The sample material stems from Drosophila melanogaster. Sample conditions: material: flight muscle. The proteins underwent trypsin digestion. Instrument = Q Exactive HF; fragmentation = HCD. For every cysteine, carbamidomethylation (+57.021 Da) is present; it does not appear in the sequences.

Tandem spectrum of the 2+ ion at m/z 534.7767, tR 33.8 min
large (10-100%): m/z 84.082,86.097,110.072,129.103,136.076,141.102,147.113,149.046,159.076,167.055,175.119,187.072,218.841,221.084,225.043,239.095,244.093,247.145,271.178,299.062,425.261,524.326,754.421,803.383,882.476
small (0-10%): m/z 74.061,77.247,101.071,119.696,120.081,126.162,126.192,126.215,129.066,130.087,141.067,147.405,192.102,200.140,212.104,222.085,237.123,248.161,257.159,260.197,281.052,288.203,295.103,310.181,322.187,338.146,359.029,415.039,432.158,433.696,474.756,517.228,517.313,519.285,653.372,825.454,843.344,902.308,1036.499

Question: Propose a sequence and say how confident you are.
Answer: DAGATEVHIR - high

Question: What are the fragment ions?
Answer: y1+ at 175.119, y6+ at 754.421, b3+ at 244.093, imm(L/I) at 86.097, imm(H) at 110.072, a2+ at 159.076, b2+ at 187.072, y8+ at 882.476, y2-NH3+ at 271.178, y3+ at 425.261, y4+ at 524.326, y5+ at 653.372, y7+ at 825.454, y2+ at 288.203, imm(T) at 74.061

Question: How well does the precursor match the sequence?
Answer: Using the theoretical m/z of 534.7753, one obtains an error of +2.7 ppm.

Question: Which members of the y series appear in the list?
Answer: y1, y2, y3, y4, y5, y6, y7 and y8.